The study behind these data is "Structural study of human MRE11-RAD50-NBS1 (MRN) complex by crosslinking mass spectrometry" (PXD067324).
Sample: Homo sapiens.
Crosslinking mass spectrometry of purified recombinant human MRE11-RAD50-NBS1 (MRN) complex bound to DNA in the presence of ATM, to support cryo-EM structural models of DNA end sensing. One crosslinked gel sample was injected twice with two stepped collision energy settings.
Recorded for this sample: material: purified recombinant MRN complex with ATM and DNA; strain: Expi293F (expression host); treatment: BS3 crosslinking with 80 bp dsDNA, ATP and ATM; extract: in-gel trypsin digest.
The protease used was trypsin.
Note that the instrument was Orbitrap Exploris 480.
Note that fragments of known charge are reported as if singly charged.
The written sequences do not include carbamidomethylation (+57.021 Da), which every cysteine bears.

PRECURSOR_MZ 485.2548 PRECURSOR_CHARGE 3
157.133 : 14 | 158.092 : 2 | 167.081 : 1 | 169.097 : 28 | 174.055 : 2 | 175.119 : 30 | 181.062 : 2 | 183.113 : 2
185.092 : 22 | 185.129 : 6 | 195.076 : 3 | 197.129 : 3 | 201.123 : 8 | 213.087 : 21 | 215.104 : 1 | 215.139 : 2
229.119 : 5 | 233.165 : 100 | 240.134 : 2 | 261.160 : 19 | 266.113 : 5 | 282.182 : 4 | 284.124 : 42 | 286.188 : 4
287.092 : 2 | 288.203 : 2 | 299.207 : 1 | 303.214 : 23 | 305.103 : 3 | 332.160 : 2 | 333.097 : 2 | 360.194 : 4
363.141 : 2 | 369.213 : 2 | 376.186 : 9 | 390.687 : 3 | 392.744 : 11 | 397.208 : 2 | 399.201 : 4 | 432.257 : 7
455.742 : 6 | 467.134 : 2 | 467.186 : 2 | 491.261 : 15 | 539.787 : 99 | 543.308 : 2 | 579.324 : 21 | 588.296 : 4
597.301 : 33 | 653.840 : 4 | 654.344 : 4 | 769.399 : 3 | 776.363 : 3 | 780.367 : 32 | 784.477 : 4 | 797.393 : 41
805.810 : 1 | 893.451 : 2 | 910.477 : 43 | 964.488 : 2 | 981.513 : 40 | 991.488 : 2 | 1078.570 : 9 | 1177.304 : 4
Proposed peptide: FLDPAIW[+31.9898]FEKR
Confidence in the match: 90%
Mods: dioxidation on W7 | Elemental formula: C70H100N16O18 | Explained intensity: 91% | Cleavages seen: 10 of 10 | Taxon: Homo sapiens
Marked peaks:
157.133 : 14 internal-AI-CO | 158.092 : 2 y1-NH3 | 167.081 : 1 ? | 169.097 : 28 internal-PA | 174.055 : 2 ? | 175.119 : 30 y1 | 181.062 : 2 ? | 183.113 : 2 ?
185.092 : 22 internal-DP-CO | 185.129 : 6 internal-AI | 195.076 : 3 ? | 197.129 : 3 ? | 201.123 : 8 internal-LD-CO | 213.087 : 21 internal-DP | 215.104 : 1 ? | 215.139 : 2 ?
229.119 : 5 internal-LD | 233.165 : 100 a2 | 240.134 : 2 ? | 261.160 : 19 b2 | 266.113 : 5 ? | 282.182 : 4 internal-PAI | 284.124 : 42 internal-DPA | 286.188 : 4 y2-NH3
287.092 : 2 ? | 288.203 : 2 ? | 299.207 : 1 ? | 303.214 : 23 y2 | 305.103 : 3 ? | 332.160 : 2 internal-IW[+31.9898] | 333.097 : 2 ? | 360.194 : 4 y8³⁺
363.141 : 2 ? | 369.213 : 2 ? | 376.186 : 9 b3 | 390.687 : 3 y5-NH3²⁺ | 392.744 : 11 ? | 397.208 : 2 internal-LDPA | 399.201 : 4 y5²⁺ | 432.257 : 7 y3
455.742 : 6 y6²⁺ | 467.134 : 2 ? | 467.186 : 2 ? | 491.261 : 15 y7²⁺ | 539.787 : 99 y8²⁺ | 543.308 : 2 ? | 579.324 : 21 y4 | 588.296 : 4 y9-H2O²⁺
597.301 : 33 y9²⁺ | 653.840 : 4 y10²⁺ | 654.344 : 4 y10²⁺ 13C | 769.399 : 3 ? | 776.363 : 3 internal-PAIW[+31.9898]FE | 780.367 : 32 y5-NH3 | 784.477 : 4 ? | 797.393 : 41 y5
805.810 : 1 ? | 893.451 : 2 y6-NH3 | 910.477 : 43 y6 | 964.488 : 2 y7-NH3 | 981.513 : 40 y7 | 991.488 : 2 ? | 1078.570 : 9 y8 | 1177.304 : 4 ?